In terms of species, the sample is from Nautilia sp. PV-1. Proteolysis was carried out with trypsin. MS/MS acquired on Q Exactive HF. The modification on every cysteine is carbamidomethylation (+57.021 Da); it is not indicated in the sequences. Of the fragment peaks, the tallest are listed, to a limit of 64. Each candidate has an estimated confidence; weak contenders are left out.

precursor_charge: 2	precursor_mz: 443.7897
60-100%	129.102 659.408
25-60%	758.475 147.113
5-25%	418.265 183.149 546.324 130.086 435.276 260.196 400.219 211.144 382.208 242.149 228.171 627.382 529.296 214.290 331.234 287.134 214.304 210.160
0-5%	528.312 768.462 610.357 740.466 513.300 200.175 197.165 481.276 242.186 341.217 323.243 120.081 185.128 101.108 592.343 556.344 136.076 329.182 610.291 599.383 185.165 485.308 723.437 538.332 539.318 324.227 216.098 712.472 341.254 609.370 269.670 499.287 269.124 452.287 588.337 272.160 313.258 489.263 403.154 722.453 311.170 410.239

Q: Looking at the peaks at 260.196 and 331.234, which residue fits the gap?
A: The difference is 71.038, which corresponds to alanine (A), residue mass 71.037.

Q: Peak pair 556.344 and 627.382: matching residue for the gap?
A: Subtraction gives 71.038, which matches the residue mass of alanine (A) (71.037).

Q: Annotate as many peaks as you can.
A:
  147.113 y1
  260.196 y2
  331.234 y3
  418.265 y4
  546.324 y5
  659.408 y6
  758.475 y7
  228.171 b2
  341.254 b3
  556.344 b5
  627.382 b6
  740.466 b7
  129.102 y1-H2O
  130.086 y1-NH3
  242.186 y2-H2O
  528.312 y5-H2O
  529.296 y5-NH3
  210.160 b2-H2O
  211.144 b2-NH3
  323.243 b3-H2O
  324.227 b3-NH3
  452.287 b4-NH3
  538.332 b5-H2O
  539.318 b5-NH3
  269.670 b5-H2O^2+
  609.370 b6-H2O
  610.357 b6-NH3
  722.453 b7-H2O
  723.437 b7-NH3
  101.108 a1
  200.175 a2
  313.258 a3
  599.383 a6
  712.472 a7
  435.276 precursor-NH3^2+
  185.128 int(AL)
  216.098 int(QS)
  242.149 int(IQ)
  269.124 int(QSA-H2O)
  272.160 int(SAL)
  287.134 int(QSA)
  311.170 int(IQS-H2O)
  329.182 int(IQS)
  341.217 int(VIQ)
  400.219 int(IQSA)

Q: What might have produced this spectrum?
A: KVIQSALK
Estimated confidence: confident, 99%
Next best: -